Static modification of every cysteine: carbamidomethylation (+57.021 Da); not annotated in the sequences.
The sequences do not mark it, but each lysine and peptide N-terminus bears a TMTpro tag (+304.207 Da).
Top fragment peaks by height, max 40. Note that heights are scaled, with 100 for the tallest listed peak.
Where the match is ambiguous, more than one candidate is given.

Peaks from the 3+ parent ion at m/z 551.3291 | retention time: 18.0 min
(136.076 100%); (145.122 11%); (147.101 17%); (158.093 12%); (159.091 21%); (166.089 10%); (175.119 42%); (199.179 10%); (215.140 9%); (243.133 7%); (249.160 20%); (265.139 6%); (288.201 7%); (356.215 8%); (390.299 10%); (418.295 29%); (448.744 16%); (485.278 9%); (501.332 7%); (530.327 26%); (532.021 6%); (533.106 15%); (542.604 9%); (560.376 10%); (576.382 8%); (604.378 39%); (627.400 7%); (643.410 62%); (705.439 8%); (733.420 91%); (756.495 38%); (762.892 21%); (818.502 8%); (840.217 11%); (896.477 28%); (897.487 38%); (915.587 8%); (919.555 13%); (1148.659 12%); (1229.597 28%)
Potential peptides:
- LWEYLLELLR	almost certain
Elemental formula: C74[13C]7H127N15[15N]2O19
Monoisotopic mass: 1650.9670 Da
Backbone bonds with an ion: 8 of 9
From protein: Spectrin beta chain, non-erythrocytic 1 (SPTBN1, Q01082)
Species: Homo sapiens
Assignments: 136.076 -> immonium Y | 158.093 -> y_1-NH3 | 159.091 -> immonium W | 175.119 -> y_1 | 243.133 -> int. LE | 288.201 -> y_2 | 356.215 -> int. LLE | 390.299 -> a_1 | 418.295 -> b_1 | 530.327 -> y_4 | 576.382 -> a_2 | 604.378 -> b_2 | 643.410 -> y_5 | 733.420 -> b_3 | 756.495 -> y_6 | 896.477 -> b_4 | 919.555 -> y_7

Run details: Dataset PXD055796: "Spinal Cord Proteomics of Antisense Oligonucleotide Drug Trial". Sample organism: Homo sapiens. Experimental condition: run type: fraction series; material: spinal cord tissue; extract: high-pH reversed-phase peptide fraction; fraction: 62. Proteins were cut into peptides with trypsin. Measured on Orbitrap Astral (HCD).